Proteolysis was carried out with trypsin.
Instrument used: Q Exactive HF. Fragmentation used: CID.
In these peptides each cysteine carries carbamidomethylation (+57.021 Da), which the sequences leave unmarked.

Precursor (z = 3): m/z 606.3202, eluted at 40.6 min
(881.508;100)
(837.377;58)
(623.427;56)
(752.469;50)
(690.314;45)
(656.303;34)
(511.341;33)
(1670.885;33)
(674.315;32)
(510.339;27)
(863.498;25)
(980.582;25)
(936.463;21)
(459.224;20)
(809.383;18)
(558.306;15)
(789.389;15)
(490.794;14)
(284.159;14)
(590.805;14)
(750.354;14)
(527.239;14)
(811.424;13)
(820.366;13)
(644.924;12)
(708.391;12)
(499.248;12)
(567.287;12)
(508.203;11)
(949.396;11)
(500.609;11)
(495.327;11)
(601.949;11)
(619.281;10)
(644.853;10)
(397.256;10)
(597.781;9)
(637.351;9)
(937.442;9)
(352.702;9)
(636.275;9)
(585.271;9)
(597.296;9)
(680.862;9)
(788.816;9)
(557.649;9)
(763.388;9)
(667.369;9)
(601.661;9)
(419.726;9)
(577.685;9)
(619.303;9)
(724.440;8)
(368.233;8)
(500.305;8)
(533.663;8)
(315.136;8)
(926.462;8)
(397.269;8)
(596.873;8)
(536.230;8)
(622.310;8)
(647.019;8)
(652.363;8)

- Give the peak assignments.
  397.256 (y3) | 510.339 (y4) | 623.427 (y5) | 752.469 (y6) | 881.508 (y7) | 980.582 (y8) | 490.794 (y8^2) | 459.224 (b4) | 674.315 (b7) | 837.377 (b8) | 863.498 (y7-H2O) | 656.303 (b7-H2O) | 809.383 (a8)

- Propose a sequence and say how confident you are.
  FPDVASGYVEEIIHLK (0.99)

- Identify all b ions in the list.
  b4, b7 and b8.

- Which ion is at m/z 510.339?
  Peak at m/z 510.339, assigned y4: the last 4 residues (IHLK), charge 1+.

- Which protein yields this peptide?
  E3 ubiquitin-protein ligase RNF216 (Rnf216, P58283), residues 283 to 298.